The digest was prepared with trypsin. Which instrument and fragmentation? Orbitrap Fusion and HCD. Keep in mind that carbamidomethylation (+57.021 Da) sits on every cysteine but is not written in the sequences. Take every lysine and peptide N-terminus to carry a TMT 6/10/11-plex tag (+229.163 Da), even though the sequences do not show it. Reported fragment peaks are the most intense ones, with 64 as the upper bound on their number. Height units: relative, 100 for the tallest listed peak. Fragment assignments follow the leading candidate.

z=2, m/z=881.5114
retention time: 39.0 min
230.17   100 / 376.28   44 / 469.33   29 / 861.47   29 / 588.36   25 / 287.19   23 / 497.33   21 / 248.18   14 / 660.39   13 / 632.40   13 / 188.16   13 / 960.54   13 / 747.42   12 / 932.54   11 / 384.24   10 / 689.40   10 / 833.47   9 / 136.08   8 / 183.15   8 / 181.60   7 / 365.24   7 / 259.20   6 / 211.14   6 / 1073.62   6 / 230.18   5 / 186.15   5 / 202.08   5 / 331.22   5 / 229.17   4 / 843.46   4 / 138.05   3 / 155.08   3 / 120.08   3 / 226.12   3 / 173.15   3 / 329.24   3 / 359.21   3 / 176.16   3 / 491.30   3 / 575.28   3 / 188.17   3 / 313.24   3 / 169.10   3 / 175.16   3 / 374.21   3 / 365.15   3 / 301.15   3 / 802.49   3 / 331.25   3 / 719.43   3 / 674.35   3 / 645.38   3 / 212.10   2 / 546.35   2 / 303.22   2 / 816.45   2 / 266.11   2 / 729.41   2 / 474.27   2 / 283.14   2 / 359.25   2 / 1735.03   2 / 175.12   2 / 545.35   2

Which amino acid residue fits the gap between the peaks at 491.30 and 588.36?
A gap of 97.06 fits proline (P), residue mass 97.05.

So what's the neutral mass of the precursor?
M = (m/z − 1.00728) × 2 = 1761.008 Da.

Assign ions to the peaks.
{"y1 +K": 376.28, "y2 +D": 491.30, "y3 +P": 588.36, "y4 +T": 689.40, "y5 +L": 802.49, "b1 +G": 287.19, "b2 +P": 384.24, "b3 +L": 497.33, "b4 +Y": 660.39, "b5 +S": 747.42, "b6 +N": 861.47, "b7 +V": 960.54, "b8 +L": 1073.62, "y1-NH3": 359.25, "y2-NH3": 474.27, "b5-H2O": 729.41, "b6-H2O": 843.46, "a1": 259.20, "a3": 469.33, "a4": 632.40, "a5": 719.43, "a6": 833.47, "a7": 932.54, "PL-CO internal": 183.15, "SN internal": 202.08, "PL internal": 211.14, "SNV-H2O internal": 283.14, "SNV internal": 301.15, "YSN internal": 365.15, "PLY internal": 374.21, "PLYSN internal": 575.28, "PLYSNV internal": 674.35, "immonium Y": 136.08, "tag ion": 230.17}

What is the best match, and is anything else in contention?
GPLYSNVLTPDK
Match probability: 99%

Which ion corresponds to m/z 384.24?
Assignment for m/z 384.24: b2, i.e. the first 2 residues (GP), charge 1+.